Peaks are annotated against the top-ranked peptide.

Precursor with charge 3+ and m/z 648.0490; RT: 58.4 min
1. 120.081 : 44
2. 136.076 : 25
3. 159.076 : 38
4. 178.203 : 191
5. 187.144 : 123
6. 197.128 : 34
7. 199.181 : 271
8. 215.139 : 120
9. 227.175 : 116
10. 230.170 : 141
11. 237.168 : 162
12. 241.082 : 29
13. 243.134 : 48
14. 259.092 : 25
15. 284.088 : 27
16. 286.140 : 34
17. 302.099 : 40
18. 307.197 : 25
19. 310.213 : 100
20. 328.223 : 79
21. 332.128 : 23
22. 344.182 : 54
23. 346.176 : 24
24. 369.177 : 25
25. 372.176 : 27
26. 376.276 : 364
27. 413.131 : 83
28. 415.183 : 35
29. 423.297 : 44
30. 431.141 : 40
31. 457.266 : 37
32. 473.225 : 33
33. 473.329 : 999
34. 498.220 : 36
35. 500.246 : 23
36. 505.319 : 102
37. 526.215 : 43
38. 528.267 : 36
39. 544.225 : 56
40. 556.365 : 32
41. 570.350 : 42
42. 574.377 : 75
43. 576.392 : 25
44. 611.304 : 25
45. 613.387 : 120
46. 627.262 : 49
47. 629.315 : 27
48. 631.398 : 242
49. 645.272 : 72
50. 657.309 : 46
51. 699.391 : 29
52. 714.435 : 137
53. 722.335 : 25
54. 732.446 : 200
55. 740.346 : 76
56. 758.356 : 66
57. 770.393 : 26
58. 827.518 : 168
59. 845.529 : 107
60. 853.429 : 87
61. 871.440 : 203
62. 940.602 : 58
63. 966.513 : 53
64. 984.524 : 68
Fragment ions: 376.276 y1; 473.329 y2; 237.168 y2++; 574.377 y3; 631.398 y4; 732.446 y5; 845.529 y6; 227.175 b2; 328.223 b3; 570.350 b5; 699.391 b6; 871.440 b8; 984.524 b9; 556.365 y3-H2O; 613.387 y4-H2O; 307.197 y4-H2O++; 714.435 y5-H2O; 827.518 y6-H2O; 940.602 y7-H2O; 310.213 b3-H2O; 423.297 b4-H2O; 853.429 b8-H2O; 966.513 b9-H2O; 199.181 a2; 159.076 int TG; 187.144 int IT-CO; 197.128 int IT-H2O; 215.139 int IT; 241.082 int EE-H2O; 243.134 int LE; 259.092 int EE; 284.088 int EGD-H2O; 286.140 int GDL; 302.099 int EGD; 344.182 int TLE; 372.176 int LEE; 415.183 int EGDL; 431.141 int EEGD; 457.266 int ITLE; 473.225 int TLEE; 230.170 cleaved tag
Hits: {"IITLEEGDLILTGTPK[TMT6plex]": "99%"}
Modified residues: a TMT 6/10/11-plex tag on K16 | Calculated monoisotopic mass: 1941.1237 Da | Precursor mass error: +0.8 ppm | Share of listed intensity explained: 80% | Bond coverage: 12 of 15 | Protein's organism: Mus musculus

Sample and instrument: Taxonomy: Mus musculus. Experimental condition: run type: fraction series; material: liver; genotype: Hlcs floxed; time: 24 h fasted; tmt mix: eGFP-injected control and iCre-injected Hlcs liver knockout; fraction: 2. The protein sample was treated with trypsin for digestion. Run on Orbitrap Fusion Lumos, fragmented with HCD.